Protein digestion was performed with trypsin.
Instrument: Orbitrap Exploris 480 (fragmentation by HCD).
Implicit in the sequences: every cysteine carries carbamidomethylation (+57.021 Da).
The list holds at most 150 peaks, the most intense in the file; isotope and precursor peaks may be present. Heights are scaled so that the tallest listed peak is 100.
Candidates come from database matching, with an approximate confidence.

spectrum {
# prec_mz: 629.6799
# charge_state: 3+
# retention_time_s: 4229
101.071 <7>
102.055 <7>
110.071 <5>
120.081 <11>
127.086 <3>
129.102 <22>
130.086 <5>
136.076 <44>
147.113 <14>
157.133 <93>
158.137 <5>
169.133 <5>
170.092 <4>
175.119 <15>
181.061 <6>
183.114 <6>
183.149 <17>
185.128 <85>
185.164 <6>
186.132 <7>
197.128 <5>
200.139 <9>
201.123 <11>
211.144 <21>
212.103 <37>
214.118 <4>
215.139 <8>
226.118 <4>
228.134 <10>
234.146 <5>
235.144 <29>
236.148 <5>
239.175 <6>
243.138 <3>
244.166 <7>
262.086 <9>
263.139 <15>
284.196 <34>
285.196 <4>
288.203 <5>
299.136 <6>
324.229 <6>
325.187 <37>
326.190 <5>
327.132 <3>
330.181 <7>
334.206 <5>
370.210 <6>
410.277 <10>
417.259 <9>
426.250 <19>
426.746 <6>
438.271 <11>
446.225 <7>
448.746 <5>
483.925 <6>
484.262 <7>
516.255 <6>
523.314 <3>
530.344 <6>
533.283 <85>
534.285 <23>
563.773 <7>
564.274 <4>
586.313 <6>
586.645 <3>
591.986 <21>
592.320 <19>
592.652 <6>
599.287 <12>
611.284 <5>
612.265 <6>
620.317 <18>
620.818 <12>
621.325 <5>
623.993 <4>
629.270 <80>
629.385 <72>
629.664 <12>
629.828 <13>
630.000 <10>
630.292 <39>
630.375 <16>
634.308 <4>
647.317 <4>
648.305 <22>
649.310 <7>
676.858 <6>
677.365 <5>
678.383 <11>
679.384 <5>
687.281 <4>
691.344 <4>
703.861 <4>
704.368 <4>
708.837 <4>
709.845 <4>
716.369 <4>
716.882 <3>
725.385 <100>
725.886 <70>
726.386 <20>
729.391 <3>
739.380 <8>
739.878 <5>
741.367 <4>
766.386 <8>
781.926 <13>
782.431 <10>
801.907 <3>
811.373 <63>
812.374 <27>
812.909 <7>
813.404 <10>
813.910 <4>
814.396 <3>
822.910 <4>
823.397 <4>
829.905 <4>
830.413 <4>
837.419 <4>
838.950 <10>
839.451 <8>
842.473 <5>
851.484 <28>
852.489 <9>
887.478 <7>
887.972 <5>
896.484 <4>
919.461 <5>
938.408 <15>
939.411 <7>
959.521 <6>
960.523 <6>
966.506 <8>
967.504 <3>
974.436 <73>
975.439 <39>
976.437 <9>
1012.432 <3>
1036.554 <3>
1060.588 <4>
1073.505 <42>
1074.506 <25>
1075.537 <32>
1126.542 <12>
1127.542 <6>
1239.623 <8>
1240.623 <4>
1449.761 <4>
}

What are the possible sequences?
IPNLPIICDPSHIGGKR
ID confidence: 99%

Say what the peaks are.
y13²⁺ (725.385); y13²⁺ isotope (725.886); b3 (325.187); y8 (851.484); y16³⁺ (591.986); b2 (211.144); y13²⁺ 2nd isotope (726.386); y16³⁺ isotope (592.320); y8²⁺ (426.250); y11²⁺ (620.317); a2 (183.149); y1 (175.119); y14²⁺ (781.926); y11²⁺ isotope (620.818); y10 (1126.542); internal PIICD (599.287); b4 (438.271); a4 (410.277); y15²⁺ (838.950); internal IGG (228.134); y14²⁺ isotope (782.431); y4 (417.259); y8 isotope (852.489); y15²⁺ isotope (839.451); y9 (966.506); y11 (1239.623); y16²⁺ (887.478); internal PIIC (484.262); y10²⁺ (563.773); y12²⁺ (676.858); y10 isotope (1127.542); y16³⁺ 2nd isotope (592.652); internal LPI (324.229); y5 (530.344); H immonium (110.071); y6²⁺ (334.206); y11²⁺ 2nd isotope (621.325); b3 isotope (326.190); y16²⁺ isotope (887.972); y12²⁺ isotope (677.365); y11 isotope (1240.623); y13 (1449.761); y10²⁺ isotope (564.274); b9 (1036.554); y9 isotope (967.504)